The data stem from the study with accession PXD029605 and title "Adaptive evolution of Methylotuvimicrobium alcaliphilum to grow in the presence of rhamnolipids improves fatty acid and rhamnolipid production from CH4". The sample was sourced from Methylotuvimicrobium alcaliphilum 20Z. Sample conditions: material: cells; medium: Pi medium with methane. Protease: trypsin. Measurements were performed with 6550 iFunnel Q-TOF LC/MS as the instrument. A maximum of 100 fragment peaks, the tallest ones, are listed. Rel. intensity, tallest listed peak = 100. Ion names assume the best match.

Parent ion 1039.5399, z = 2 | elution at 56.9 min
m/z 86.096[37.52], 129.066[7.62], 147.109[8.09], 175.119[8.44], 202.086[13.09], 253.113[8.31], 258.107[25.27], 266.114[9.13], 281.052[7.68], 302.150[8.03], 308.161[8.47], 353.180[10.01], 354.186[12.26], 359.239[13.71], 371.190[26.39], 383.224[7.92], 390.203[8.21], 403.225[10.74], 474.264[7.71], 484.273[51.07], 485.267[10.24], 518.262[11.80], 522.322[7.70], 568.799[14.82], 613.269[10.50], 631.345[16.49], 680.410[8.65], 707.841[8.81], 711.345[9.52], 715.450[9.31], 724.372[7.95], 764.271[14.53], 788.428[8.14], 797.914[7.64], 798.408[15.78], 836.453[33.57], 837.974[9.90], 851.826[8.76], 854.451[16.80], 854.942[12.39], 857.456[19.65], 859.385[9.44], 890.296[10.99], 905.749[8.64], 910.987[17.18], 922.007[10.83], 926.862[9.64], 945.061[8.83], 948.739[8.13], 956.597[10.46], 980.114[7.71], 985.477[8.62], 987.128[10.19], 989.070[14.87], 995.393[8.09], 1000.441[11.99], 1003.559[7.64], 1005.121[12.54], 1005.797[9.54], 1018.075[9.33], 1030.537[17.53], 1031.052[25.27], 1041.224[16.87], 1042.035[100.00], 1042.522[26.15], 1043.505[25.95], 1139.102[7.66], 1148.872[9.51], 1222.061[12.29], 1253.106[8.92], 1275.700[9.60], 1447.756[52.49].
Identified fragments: y1 +R 175.12, y3 +AI 359.24, y4 +D 474.26, y6 +KI 715.45, y12 1447.76, y12²⁺ 724.37, y13²⁺ +F 797.91, y14²⁺ +I 854.45, y15²⁺ +I 910.99, b2 +EQ 258.11, b3 +I 371.19, b4 +I 484.27, b5 +F 631.35, b7 +PE 857.46, b3-H2O 353.18, parent-H2O²⁺ 1030.54, imm(L/I) 86.10
Rank 1: EQIIFPEIDYDKIDAIR
Probability correct: 99%
Not ruled out: none
Calculated mass: 2077.0732 Da
Precursor mass error: -3.8 ppm
Cleavages seen: 9 of 16
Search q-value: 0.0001
Residues whose order the peaks leave open: E1-Q2, P6-E7, I8-D11, K12-I13, A15-I16